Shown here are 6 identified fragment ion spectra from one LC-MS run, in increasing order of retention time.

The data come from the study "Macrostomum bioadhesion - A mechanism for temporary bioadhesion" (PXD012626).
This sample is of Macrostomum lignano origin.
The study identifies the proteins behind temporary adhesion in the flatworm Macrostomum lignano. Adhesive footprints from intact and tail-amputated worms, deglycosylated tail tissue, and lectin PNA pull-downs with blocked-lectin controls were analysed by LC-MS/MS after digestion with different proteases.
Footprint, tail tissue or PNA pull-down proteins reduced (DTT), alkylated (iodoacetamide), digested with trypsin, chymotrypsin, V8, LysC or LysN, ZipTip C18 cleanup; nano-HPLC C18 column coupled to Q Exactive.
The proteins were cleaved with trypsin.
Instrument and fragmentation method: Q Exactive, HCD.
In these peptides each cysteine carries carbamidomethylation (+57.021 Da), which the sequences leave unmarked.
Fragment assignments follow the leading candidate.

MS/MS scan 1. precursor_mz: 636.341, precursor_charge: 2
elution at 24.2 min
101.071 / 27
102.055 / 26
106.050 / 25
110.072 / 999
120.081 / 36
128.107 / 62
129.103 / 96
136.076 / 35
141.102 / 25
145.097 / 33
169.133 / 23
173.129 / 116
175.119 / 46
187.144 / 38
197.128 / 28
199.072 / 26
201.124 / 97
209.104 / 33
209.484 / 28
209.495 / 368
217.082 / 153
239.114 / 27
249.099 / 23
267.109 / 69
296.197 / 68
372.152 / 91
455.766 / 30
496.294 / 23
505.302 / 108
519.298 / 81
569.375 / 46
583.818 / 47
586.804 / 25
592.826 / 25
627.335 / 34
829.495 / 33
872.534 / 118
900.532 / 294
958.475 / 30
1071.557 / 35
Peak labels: y1 (106.050); y3 (372.152); y8 (958.475); y9 (1071.557); y10++ (586.804); b2 (201.124); b5 (569.375); b7 (829.495); b8 (900.532); b9++ (519.298); b10++ (583.818); y2-H2O (217.082); b3-H2O (296.197); a2 (173.129); a8 (872.534); precursor-H2O++ (627.335); int AH (209.104); int HE-CO (239.114); int HE-H2O (249.099); int HE (267.109); imm(E) (102.055); imm(H) (110.072); imm(Y) (136.076)
Potential peptides:
* VTIVRPYAHES, 0.99

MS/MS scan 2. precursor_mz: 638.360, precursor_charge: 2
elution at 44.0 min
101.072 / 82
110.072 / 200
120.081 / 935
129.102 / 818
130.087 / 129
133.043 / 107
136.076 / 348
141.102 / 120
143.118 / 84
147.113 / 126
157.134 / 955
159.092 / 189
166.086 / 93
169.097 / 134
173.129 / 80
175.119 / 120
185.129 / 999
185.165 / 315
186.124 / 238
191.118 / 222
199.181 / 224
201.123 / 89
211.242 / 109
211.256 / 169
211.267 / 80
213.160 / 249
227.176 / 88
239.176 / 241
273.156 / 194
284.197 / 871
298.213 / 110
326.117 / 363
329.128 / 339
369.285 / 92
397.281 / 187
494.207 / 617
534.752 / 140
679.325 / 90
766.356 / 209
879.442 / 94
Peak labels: y1 (166.086); y2 (326.117); y4 (494.207); y6 (679.325); y7 (766.356); y8 (879.442); b2 (185.129); b3 (284.197); b4 (397.281); a2 (157.134); a4 (369.285); int PA-CO (141.102); int PA (169.097); int IS-CO (173.129); int LV-CO (185.165); int GK (186.124); int LI-CO (199.181); int IS (201.123); int LV (213.160); int LI (227.176); int SGK (273.156); int PAC (329.128); imm(F) (120.081); imm(C(cam)) (133.043)
Potential peptides:
* ALVLISGKPACF, 0.99

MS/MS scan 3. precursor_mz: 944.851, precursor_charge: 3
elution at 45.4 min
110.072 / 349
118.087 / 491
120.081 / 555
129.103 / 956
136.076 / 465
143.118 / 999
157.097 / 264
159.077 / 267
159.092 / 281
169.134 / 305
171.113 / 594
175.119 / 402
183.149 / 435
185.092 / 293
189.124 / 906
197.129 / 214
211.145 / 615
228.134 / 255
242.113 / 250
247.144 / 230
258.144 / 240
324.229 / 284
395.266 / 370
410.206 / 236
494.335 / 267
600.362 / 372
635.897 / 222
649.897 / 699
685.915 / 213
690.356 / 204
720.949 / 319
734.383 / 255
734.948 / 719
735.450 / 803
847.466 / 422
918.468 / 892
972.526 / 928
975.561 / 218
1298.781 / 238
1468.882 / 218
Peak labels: y1 (118.087); y2 (189.124); b2 (171.113); b7 (734.383); b8 (847.466); b9 (975.561); b12 (1298.781); b12++ (649.897); b14 (1468.882); b14++ (734.948); a2 (143.118); int GVA (228.134); int TGV (258.144); int PLI (324.229); int PLIA (395.266); int PLIAV (494.335); imm(H) (110.072); b14++ isotope (735.450)
Potential peptides:
* GLPVTHELKPLIAVPTTSGTGSETTGVAV, 0.90

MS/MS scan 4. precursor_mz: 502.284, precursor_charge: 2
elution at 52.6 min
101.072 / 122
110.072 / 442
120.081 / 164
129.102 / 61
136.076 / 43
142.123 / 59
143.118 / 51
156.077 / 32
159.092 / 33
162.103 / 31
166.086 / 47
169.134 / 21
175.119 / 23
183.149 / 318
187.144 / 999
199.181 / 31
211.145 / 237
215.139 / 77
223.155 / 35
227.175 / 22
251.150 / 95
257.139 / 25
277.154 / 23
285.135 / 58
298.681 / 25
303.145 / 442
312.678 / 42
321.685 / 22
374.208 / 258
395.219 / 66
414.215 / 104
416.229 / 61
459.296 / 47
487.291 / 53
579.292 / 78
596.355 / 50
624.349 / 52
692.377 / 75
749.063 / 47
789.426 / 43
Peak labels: y1 (166.086); y2 (303.145); y3 (416.229); y4 (579.292); y5 (692.377); y6 (789.426); y6++ (395.219); b2 (215.139); y2-H2O (285.135); a2 (187.144); int IP-CO (183.149); int IP (211.145); int LH-CO (223.155); int LH (251.150); int LY (277.154); int PLY (374.208); int YLH (414.215); int IPLY (487.291); int PLYLH (624.349); imm(H) (110.072); imm(F) (120.081); imm(Y) (136.076)
Potential peptides:
* TIPLYLHF, 0.99

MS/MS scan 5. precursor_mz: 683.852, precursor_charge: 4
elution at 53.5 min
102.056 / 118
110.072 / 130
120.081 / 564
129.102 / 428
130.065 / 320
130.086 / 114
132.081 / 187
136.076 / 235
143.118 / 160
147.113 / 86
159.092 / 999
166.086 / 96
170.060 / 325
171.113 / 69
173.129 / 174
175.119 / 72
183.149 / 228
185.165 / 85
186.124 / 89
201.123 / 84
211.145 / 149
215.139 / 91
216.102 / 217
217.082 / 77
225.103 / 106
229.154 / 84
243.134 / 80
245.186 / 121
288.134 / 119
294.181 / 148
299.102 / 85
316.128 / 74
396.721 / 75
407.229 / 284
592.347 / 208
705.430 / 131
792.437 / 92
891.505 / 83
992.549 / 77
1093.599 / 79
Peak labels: y1 (147.113); y3 (407.229); y5 (592.347); y6 (705.430); y7 (891.505); y8 (992.549); y9 (1093.599); b2 (316.128); y1-H2O (129.102); y1-NH3 (130.086); a2 (288.134); imm(E) (102.056); imm(Y) (136.076); imm(W) (159.092)
Potential peptides:
* WEGLEDEVDKDIPITTWLGKPYK, 0.90

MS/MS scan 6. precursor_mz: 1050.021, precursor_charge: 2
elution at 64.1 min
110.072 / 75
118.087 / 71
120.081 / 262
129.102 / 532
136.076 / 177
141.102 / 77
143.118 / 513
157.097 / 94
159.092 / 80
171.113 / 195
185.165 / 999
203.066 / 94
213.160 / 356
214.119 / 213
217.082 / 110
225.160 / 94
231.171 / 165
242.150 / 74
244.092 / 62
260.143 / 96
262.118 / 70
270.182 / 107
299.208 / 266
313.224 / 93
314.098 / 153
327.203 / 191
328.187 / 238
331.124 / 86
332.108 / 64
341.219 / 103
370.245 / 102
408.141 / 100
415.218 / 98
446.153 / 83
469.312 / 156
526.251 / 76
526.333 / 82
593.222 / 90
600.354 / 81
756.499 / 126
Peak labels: y1 (118.087); y2 (231.171); y8 (756.499); b2 (213.160); b3 (328.187); b4 (415.218); y3-H2O (270.182); b5-H2O (526.251); a2 (185.165); int GVG (214.119); int ALG (242.150); int KAL (313.224); int DSE-H2O (314.098); int LGVG (327.203); int SEN (331.124); int DSE (332.108); int ALGV (341.219); int KALG (370.245); int DEY (408.141); int DSEN (446.153); imm(F) (120.081); imm(Y) (136.076)
Potential peptides:
* LVDSENFDEYMKALGVGLV, 0.90